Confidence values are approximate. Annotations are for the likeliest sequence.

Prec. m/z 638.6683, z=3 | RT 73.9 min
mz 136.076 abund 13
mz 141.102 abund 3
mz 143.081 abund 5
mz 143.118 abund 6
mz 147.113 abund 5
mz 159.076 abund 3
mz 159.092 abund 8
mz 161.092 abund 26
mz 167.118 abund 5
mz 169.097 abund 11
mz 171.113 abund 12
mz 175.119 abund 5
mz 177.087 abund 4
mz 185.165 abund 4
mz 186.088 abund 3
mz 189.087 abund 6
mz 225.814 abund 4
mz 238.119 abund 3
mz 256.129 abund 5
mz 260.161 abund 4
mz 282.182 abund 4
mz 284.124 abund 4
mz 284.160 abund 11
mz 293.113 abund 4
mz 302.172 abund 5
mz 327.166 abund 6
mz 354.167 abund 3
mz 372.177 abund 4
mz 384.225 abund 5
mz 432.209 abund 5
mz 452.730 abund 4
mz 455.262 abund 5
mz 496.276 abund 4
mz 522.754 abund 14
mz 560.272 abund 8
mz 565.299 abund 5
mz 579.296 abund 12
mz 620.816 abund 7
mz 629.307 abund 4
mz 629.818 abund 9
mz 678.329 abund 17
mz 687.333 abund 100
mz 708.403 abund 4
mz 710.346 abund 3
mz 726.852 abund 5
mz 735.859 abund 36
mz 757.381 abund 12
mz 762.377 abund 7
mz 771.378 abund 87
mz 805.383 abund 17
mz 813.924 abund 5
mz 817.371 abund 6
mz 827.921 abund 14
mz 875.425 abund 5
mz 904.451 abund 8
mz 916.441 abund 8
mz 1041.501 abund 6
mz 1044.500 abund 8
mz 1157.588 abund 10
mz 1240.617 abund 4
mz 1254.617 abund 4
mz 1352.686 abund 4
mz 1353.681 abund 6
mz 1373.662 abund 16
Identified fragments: 161.09 = y2 | 260.16 = y3 | 293.11 = b2 | 817.37 = b6 | 916.44 = b7 | 1044.50 = b8 | 522.75 = b8²⁺ | 1157.59 = b9 | 579.30 = b9²⁺ | 629.82 = b10²⁺ | 1373.66 = b11 | 687.33 = b11²⁺ | 735.86 = b12²⁺ | 771.38 = b13²⁺ | 827.92 = b14²⁺ | 143.08 = y2-H2O | 1240.62 = b10-H2O | 620.82 = b10-H2O²⁺ | 678.33 = b11-H2O²⁺ | 726.85 = b12-H2O²⁺ | 762.38 = b13-H2O²⁺ | 141.10 = internal PA-CO | 143.12 = internal VA-CO | 169.10 = internal PA | 171.11 = internal VA | 282.18 = internal PAI | 284.12 = internal DPA | 136.08 = Y immonium
Peptide candidates: {"YELHHHVQITDPAIVAA": "99%"}
Modified residues: none | Molecular formula: C87H132N24O25 | Mass error: +1.8 ppm | Share of listed intensity explained: 69% | Backbone bonds with an ion: 11 of 16 | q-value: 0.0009 | Order not shown by the fragments: Y1-E2, L3-H6

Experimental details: enzyme=trypsin. The measurements used Q Exactive HF as the mass spectrometer and HCD for fragmentation.